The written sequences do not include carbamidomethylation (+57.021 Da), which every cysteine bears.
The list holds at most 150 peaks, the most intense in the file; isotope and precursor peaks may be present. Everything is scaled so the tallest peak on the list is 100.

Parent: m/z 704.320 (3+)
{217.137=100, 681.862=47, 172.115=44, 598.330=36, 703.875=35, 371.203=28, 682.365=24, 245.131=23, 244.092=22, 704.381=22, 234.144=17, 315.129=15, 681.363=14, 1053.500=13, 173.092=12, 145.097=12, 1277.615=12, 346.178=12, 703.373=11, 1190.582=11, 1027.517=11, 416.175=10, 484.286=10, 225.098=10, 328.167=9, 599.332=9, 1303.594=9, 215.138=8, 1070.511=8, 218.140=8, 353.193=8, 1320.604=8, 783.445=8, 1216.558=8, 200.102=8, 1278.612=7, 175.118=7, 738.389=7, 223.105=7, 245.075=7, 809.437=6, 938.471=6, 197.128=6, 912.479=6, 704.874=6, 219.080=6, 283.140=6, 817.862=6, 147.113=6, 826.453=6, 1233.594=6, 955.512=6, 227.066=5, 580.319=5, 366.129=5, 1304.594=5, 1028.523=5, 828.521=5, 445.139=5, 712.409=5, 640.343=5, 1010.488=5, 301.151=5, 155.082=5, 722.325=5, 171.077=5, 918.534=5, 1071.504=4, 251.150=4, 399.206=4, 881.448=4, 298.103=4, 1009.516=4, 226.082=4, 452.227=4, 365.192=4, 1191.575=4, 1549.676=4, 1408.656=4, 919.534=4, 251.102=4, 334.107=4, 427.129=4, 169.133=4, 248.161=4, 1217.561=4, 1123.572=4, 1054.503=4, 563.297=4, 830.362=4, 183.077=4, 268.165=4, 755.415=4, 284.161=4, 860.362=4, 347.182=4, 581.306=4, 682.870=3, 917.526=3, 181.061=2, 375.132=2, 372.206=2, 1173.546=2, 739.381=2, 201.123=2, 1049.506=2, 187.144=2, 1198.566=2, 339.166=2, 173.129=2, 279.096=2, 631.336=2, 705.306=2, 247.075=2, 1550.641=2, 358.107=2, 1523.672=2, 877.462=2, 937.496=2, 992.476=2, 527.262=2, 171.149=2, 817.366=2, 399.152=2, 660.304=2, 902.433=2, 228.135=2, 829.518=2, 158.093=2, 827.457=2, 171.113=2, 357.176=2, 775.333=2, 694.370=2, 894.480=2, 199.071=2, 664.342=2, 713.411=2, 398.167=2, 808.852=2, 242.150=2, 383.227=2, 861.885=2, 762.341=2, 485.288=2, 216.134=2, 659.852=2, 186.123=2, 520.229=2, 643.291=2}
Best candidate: MLTAQDMSYDEARN(+0.98)LHSK, 0.55; alternatively MLTAQDMSYDEAR(+0.98)NLHSK, 0.45
Positional isomers that this scan does not fully resolve.
Species: Homo sapiens
Matched peaks under the best match: y1+ at 147.11, y2-H2O+ at 216.13, a2+ at 217.14, a2+ isotope at 218.14, y2+ at 234.14, b2+ at 245.13, internal TAQ-H2O at 283.14, internal TAQ at 301.15, internal AQD at 315.13, b3-H2O+ at 328.17, internal DMS at 334.11, b3+ at 346.18, b3+ isotope at 347.18, y3-H2O+ at 353.19, internal SYD at 366.13, y3+ at 371.20, y3+ isotope at 372.21, internal QDM at 375.13, b4-H2O+ at 399.21, internal TAQD at 416.18, y4+ at 484.29, y4+ isotope at 485.29, b5-H2O+ at 527.26, y5-H2O+ at 581.31, b6+ at 660.30, y6-NH3+ at 738.39, y6+ at 755.42, y13-NH3++ at 775.33, y7-NH3+ at 809.44, y7+ at 826.45, y7+ isotope at 827.46, b8-H2O+ at 860.36, b15-H2O++ at 861.89, y8-H2O+ at 937.50, y8-NH3+ at 938.47, y9-NH3+ at 1053.50, y9-NH3+ isotope at 1054.50, y9+ at 1070.51, y10-NH3+ at 1216.56, y10-NH3+ isotope at 1217.56, y10+ at 1233.59, y11-NH3+ at 1303.59, y11-NH3+ isotope at 1304.59, y11+ at 1320.60, y13-NH3+ at 1549.68

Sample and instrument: Material from Homo sapiens was analysed. The sample: material: colon mucosa biopsy; clinical group: rheumatoid arthritis, gastrointestinal healthy; method: label-free LC-MS/MS, Q Exactive Plus, positive DDA. Peptides were generated by digestion with trypsin. Fragmentation was done with HCD.